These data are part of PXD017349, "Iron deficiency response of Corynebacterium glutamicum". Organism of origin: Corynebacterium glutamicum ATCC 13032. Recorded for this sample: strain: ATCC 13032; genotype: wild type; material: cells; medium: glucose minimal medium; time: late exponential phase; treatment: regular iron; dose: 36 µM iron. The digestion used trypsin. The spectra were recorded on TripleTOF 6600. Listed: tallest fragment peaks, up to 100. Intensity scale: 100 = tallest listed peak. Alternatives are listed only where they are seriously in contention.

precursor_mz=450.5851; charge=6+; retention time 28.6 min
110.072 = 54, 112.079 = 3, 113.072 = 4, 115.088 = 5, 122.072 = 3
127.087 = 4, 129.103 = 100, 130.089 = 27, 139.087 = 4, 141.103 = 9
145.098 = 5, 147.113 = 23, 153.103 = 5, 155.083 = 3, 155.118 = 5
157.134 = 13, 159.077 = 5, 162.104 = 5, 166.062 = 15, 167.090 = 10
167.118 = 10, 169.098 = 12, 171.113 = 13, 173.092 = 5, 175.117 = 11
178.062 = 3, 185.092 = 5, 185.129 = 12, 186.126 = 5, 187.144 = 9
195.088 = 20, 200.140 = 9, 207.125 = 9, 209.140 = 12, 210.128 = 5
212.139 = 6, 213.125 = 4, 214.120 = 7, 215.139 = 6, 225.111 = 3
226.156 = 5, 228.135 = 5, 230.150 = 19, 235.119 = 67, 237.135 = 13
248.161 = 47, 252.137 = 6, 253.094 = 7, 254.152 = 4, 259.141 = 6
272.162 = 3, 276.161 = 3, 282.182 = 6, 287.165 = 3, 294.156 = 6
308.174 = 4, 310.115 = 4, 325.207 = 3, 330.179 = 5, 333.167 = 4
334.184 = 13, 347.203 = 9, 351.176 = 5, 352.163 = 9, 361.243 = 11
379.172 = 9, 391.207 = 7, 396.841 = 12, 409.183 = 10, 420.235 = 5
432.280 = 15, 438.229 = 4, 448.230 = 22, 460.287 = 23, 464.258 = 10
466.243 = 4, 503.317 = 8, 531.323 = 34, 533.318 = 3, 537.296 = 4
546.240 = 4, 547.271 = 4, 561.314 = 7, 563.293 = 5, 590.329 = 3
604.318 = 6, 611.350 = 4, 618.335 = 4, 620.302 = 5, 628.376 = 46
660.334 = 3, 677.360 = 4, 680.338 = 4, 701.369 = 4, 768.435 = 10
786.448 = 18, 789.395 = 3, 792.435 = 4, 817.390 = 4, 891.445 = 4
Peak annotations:
  129.103 y1-H2O
  110.072 Imm-H
  248.161 y2
  147.113 y1
  230.150 b2
  432.280 y4
  361.243 y3
  464.258 b4
  503.317 y5
  212.139 b2-H2O
  330.179 b6-H2O^2
  677.360 b6
  213.125 b2-NH3
  660.334 b6-NH3
Sequence: TKPHVNIGTIGHVDHGKTTTTAAITK
ID confidence: strong
Formula: C117H196N36O37
Precursor error: +4.0 ppm
Intensity explained: 29%
Cleavages seen: 8 of 25
Measured neutral mass: 2697.467 Da
Order not fixed by the main ion series: T1-K2, P3-H4, V5-N6, I7-T21
Likely interfering peptide: IGTPALATR (2+, m/z 450.27): b2 171.113, y1 175.117, b3 272.162, y3 347.203, y4 460.287, y5 531.323, y6 628.376, y8 786.448